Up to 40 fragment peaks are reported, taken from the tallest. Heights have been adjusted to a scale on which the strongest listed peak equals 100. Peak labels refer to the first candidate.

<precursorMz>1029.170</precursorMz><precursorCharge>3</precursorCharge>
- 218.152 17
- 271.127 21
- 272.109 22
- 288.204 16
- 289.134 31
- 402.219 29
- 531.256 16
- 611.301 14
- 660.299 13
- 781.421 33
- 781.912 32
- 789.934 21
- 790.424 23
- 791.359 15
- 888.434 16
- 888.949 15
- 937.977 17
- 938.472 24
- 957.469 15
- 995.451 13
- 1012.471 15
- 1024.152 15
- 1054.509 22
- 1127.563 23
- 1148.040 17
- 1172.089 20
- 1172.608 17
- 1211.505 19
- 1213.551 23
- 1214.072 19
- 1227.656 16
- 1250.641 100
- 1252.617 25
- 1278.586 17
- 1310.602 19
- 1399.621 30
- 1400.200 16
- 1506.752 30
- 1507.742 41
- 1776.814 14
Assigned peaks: y2 218.152; y5 611.301; y9 1054.509; y11 1250.641; y16²⁺ 888.434; y17²⁺ 937.977; y21²⁺ 1148.040; b2 289.134; b3 402.219; b4 531.256; b5 660.299; b8 995.451; b10 1211.505; b2-H2O 271.127; b2-NH3 272.109; y17²⁺+i 938.472
Candidates:
* C(cam)KLEEMGFTDVGPENKPVSVQETYEAK (fairly high, 90%)
Modified residues: carbamidomethylation on C1
Calculated monoisotopic mass: 3084.4420 Da
Explained intensity: 43%
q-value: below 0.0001
Protein: Septin-10 (SEPTIN10, Q9P0V9)
Position in protein: 325-351
Neutral mass: 3084.488 Da
Order not fixed by the main ion series: C1-K2, G7-F8, T9-D10, G12-K16, P17-V18, S19-E22, T23-E25, A26-K27

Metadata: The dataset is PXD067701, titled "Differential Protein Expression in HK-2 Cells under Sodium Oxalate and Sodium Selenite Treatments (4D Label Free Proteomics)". The sample was prepared from Homo sapiens. The sample: strain: HK-2; material: cells. Peptides were generated by digestion with trypsin. Tandem mass spectra were obtained on Q Exactive by means of HCD fragmentation.